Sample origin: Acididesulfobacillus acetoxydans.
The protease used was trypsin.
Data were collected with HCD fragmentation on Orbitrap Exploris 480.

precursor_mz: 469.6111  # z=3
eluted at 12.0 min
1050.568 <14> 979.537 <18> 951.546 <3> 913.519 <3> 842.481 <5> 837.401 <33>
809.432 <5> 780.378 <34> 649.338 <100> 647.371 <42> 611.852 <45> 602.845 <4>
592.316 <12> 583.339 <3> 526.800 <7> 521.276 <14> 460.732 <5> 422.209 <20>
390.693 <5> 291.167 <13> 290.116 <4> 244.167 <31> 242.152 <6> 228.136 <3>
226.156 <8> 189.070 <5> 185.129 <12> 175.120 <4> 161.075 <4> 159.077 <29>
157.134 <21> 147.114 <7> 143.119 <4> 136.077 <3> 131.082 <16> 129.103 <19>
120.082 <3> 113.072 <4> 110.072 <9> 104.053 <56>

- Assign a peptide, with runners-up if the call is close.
  LAGILTTRAEHPK
Conf.: 0.98
Lower-ranked matches: none found

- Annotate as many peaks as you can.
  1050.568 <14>[unknown] 979.537 <18>[unknown] 951.546 <3>[unknown] 913.519 <3>[unknown] 842.481 <5>[unknown] 837.401 <33>[unknown]
809.432 <5>[unknown] 780.378 <34>[unknown] 649.338 <100>[unknown] 647.371 <42>[y12^2] 611.852 <45>[y11^2] 602.845 <4>[y11-18^2]
592.316 <12>[unknown] 583.339 <3>[y10^2] 526.800 <7>[y9^2] 521.276 <14>[unknown] 460.732 <5>[unknown] 422.209 <20>[unknown]
390.693 <5>[unknown] 291.167 <13>[unknown] 290.116 <4>[unknown] 244.167 <31>[y2] 242.152 <6>[b3] 228.136 <3>[unknown]
226.156 <8>[y2-18] 189.070 <5>[unknown] 185.129 <12>[b2] 175.120 <4>[unknown] 161.075 <4>[unknown] 159.077 <29>[unknown]
157.134 <21>[a2] 147.114 <7>[y1] 143.119 <4>[unknown] 136.077 <3>[unknown] 131.082 <16>[unknown] 129.103 <19>[y1-18]
120.082 <3>[unknown] 113.072 <4>[unknown] 110.072 <9>[imm(H)] 104.053 <56>[unknown]
Probably mixed in: TGMGAVMGSK, charge 2, m/z 469.73; its peaks: b2 159.077, b3 290.116, y3 291.167, y4 422.209, y5 521.276, y6 592.316, y7 649.338, y8 780.378, y9 837.401